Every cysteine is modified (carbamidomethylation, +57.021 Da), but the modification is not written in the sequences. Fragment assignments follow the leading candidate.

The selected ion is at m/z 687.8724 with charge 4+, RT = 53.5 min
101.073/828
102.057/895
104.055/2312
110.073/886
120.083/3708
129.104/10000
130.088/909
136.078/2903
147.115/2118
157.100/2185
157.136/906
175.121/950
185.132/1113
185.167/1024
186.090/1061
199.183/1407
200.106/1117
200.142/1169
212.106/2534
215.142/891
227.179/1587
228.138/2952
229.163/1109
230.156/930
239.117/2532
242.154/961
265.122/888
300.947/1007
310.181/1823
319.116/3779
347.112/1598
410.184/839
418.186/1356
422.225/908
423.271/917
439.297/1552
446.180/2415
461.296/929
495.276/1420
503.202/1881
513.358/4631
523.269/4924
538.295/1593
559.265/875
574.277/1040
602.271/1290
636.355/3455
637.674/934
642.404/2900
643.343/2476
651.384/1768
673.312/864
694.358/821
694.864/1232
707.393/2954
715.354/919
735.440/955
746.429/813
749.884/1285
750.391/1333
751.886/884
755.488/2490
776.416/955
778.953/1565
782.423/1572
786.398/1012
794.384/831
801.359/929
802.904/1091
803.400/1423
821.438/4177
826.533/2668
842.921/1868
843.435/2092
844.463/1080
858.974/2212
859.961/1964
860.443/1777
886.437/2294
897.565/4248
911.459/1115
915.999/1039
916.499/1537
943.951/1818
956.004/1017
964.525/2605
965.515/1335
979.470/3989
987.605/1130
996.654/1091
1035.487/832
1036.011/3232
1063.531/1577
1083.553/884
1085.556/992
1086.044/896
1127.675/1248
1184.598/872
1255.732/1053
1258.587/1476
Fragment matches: y1-H2O at 129.10, b5 at 523.27, y4 at 513.36, y8 at 897.57, b8 at 821.44, b6 at 636.36, b7 at 707.39, y5 at 642.40, y7 at 826.53, y17++ at 964.53, b2 at 239.12, y6 at 755.49, imm(M) at 104.06, y15++ at 858.97, y1 at 147.12, y14++ at 778.95, y16++ isotope at 916.50, a5 at 495.28, y10 at 1127.68, y3-NH3++ at 200.14, y11 at 1255.73, y16++ at 916.00, y17-NH3++ at 956.00, int. VAA at 242.15, y13++ at 735.44, y1-NH3 at 130.09, imm(E) at 102.06, imm(H) at 110.07, b4 at 410.18, imm(Q) at 101.07
Proposed peptide: THNGIIANPNCSTIQMVAALEPIRK
Estimated probability: 99%
Other contenders: n/a
Modifications: only the fixed ones
Chemical formula: C117H198N36O36S2
Precursor mass error: +14.3 ppm
Matched intensity: 40%
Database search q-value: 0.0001
Species: Brochothrix thermosphacta
Observed mass: 2747.460 Da
Order not shown by the fragments: T1-H2, N3-G4, T13-I14, M16-V17, P22-R24

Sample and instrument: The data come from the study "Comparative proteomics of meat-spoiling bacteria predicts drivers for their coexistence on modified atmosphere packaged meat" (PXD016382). Recorded for this sample: material: bacterial cells; medium: meat simulation medium; time: exponential growth phase. The digesting enzyme was trypsin. Fragment spectra were generated by HCD and measured on Q Exactive HF-X.